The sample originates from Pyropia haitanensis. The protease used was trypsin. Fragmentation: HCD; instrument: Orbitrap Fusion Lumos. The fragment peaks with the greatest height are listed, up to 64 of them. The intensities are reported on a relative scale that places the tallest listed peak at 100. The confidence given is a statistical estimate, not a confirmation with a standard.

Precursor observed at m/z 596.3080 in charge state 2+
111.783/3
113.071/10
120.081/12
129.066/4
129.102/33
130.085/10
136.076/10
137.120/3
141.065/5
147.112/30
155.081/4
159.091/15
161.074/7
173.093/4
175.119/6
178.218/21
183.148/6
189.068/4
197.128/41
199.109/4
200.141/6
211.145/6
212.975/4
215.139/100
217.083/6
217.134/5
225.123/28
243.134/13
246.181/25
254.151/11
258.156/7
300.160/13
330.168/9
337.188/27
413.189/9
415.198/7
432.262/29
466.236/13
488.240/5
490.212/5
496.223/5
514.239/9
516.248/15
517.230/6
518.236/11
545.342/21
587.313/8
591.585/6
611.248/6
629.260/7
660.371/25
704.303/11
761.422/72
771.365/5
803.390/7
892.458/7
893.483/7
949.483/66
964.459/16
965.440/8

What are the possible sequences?
ELGMTDLWVK (0.99)

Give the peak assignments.
147.112 y1
246.181 y2
432.262 y3
545.342 y4
660.371 y5
761.422 y6
892.458 y7
949.483 y8
243.134 b2
300.160 b3
129.102 y1-18
130.085 y1-17
466.236 y8-18^2
225.123 b2-18
413.189 b4-18
514.239 b5-18
629.260 b6-18
215.139 a2
161.074 int. GM-28
189.068 int. GM
217.083 int. TD
330.168 int. TDL
415.198 int. DLW
516.248 int. TDLW
159.091 W immonium

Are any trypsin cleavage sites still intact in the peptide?
No, none.

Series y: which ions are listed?
y1, y2, y3, y4, y5, y6, y7 and y8.

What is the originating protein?
Uncharacterized protein (I4F81_009152, A0ACC3C9I3, Pyropia yezoensis), residues 197 to 206; number of other genes with the same peptide: 1.

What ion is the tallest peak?
m/z 215.139 is a2: the first 2 residues (EL), charge 1+, minus CO.